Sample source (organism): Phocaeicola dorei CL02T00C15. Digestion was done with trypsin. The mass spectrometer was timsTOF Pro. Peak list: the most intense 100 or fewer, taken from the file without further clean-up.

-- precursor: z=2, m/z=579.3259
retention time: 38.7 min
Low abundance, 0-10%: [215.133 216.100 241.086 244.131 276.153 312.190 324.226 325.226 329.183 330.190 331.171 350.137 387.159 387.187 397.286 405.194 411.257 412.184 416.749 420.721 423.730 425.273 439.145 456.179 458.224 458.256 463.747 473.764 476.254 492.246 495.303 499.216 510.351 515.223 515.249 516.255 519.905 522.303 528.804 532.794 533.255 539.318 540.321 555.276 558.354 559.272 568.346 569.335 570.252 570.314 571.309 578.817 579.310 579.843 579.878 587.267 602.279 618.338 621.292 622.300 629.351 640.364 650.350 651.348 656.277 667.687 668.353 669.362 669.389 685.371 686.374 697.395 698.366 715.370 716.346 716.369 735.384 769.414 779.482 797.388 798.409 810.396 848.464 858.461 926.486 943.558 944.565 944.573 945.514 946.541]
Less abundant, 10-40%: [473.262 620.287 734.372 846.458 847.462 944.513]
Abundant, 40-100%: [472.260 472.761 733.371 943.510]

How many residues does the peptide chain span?
Residues: 10.

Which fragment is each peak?
y2 +EK (276.15) | y3 +E (405.19) | y4 +Q (533.26) | y5 +S (620.29) | y6 +L (733.37) | y7 +I (846.46) | y7++ (423.73) | y8 +P (943.51) | y8++ (472.26) | y9++ +L (528.80) | b3 +TLP (312.19) | b4 +I (425.27) | y3-H2O (387.19) | y4-H2O (515.25) | y5-H2O (602.28) | y6-H2O (715.37) | y6-NH3 (716.35) | y8-NH3 (926.49) | y8-NH3++ (463.75) | prec-H2O++ (570.31) | int(LPI) (324.23) | int(LSQ) (329.18) | int(PILS) (411.26) | int(LSQE) (458.22) | int(PILSQ) (539.32) | y8++ iso1 (472.76) | y8++ iso2 (473.26) | y8++ iso3 (473.76) | int(PILSQ) iso1 (540.32) | y5 iso1 (621.29) | y5 iso2 (622.30) | y6-H2O iso1 (716.37) | y6 iso1 (734.37) | y7 iso1 (847.46) | y7 iso2 (848.46) | y8 iso1 (944.51) | y8 iso2 (945.51)

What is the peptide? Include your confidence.
TLPILSQEEK
Match confidence: 99%

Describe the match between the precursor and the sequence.
Theoretical m/z = 579.3243, thus error = +2.8 ppm.

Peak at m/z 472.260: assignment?
mz=472.260; ion=y8++; description=the last 8 residues (PILSQEEK), charge 2+

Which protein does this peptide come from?
Uncharacterized protein (FSA04_01995, A0A1Y4PU29), residues 120 to 129 (other genes whose proteins hold it: 1).